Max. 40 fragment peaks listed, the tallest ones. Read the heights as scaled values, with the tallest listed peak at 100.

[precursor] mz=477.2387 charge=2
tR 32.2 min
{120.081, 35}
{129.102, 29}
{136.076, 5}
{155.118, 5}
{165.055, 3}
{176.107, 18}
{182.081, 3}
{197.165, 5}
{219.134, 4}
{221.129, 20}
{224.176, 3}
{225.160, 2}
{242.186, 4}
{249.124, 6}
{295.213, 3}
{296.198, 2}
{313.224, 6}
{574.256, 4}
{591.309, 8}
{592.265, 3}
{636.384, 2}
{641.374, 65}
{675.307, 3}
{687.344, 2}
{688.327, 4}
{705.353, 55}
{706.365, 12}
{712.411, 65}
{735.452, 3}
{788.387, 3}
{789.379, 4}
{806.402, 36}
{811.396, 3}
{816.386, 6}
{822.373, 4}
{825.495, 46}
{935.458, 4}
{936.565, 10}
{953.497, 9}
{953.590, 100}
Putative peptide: FTNTRSDL
Probability correct: 99%
Could also be: none in contention
Modifications: none; Chemical formula: C40H64N12O15; Theoretical neutral mass: 952.4614 Da; Precursor mass error: +1.5 ppm; Share of listed intensity explained: 29%; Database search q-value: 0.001; Source protein: Luc7-like protein 3 (LUC7L3, O95232); Protein positions: 48-55; Protein's organism: Homo sapiens
Explained peaks:
120.081,imm(F)
221.129,a_2
249.124,b_2
591.309,y_5
687.344,y_6-H2O
688.327,y_6-NH3
705.353,y_6
788.387,y_7-H2O
789.379,y_7-NH3
806.402,y_7
822.373,b_7

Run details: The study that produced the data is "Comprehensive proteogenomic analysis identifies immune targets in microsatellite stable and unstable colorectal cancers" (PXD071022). Sampled organism(s): Homo sapiens. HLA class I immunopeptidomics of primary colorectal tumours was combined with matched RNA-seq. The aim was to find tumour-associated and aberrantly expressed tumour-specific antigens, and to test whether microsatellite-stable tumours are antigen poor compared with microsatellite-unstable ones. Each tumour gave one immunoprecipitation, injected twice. Enzyme field: none; sample not digested. For these measurements the instrument was Orbitrap Ascend.